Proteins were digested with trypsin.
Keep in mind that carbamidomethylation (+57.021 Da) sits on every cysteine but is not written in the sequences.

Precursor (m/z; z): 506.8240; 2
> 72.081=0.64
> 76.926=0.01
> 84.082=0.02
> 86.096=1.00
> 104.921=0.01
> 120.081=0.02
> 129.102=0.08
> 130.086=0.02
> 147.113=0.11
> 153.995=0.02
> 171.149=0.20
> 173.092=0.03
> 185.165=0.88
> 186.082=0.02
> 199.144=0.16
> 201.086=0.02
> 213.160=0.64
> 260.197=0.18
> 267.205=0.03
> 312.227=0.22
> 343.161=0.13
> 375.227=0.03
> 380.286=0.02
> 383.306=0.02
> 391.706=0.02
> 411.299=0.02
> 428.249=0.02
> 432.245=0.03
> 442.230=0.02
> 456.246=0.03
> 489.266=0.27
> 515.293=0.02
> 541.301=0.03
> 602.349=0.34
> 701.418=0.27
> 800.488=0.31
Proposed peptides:
- LVVVLGGDLK, 0.99
Mods: none
Molecular formula: C47H85N11O13
Calculated mass: 1011.6328 Da
Intensity explained: 95%
Protein match: Non-peptidase homolog YmxG (ymxG, O25371)
Protein positions: 204-213
Organism: Helicobacter pylori
Residues the ladder does not order: L1-V2
Fragment annotation: 72.081 immonium V, 84.082 immonium K-NH3, 86.096 immonium L/I, 129.102 y1-H2O, 130.086 y1-NH3, 147.113 y1, 171.149 internal VV-CO, 185.165 a2, 199.144 internal VV, 213.160 b2, 260.197 y2, 312.227 b3, 343.161 internal LGGD, 375.227 y3, 411.299 b4, 432.245 y4, 489.266 y5, 602.349 y6, 701.418 y7, 800.488 y8